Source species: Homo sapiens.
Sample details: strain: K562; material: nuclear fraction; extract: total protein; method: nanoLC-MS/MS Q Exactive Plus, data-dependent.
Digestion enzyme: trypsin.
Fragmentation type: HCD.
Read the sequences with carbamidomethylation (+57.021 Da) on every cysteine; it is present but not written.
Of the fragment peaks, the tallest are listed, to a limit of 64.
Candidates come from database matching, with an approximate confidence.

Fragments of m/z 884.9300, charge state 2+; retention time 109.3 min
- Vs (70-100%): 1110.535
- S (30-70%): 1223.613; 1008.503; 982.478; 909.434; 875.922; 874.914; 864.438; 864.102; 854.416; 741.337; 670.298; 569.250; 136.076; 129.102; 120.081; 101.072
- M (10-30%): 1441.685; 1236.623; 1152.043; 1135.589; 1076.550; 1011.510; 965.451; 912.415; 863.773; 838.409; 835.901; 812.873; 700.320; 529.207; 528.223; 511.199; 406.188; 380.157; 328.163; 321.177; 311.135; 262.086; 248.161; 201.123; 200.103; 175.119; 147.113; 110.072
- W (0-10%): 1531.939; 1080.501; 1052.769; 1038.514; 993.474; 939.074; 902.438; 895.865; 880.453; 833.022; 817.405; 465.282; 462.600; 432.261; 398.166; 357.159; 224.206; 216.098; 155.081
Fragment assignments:
m/z 175.12: y1 +R
m/z 406.19: y3 +CA
m/z 569.25: y4 +Y
m/z 670.30: y5 +T
m/z 741.34: y6 +A
m/z 854.42: y7 +L
m/z 982.48: y8 +Q
m/z 1110.54: y9 +Q
m/z 1223.61: y10 +I
m/z 1441.69: y12 +SM
m/z 200.10: b2 +QA
m/z 328.16: b3 +Q
m/z 965.45: y8-NH3
m/z 311.14: b3-NH3
m/z 398.17: b4-NH3
m/z 528.22: b5-H2O
m/z 529.21: b5-NH3
m/z 101.07: a1
m/z 875.92: precursor-H2O^2
m/z 216.10: internal QS
m/z 136.08: immonium Y
Possible peptides:
1) QAQSMIQQLATYCAR (99%)
Modifications: only the fixed ones
Calculated monoisotopic mass: 1767.8396 Da
Mass error: +3.3 ppm
Share of listed intensity explained: 48%
Backbone bonds with an ion: 11 of 14
From protein: Probable ATP-dependent RNA helicase DDX56 (DDX56, Q9NY93)
Protein positions: 97-111
Taxon: Homo sapiens
Neutral mass: 1767.845 Da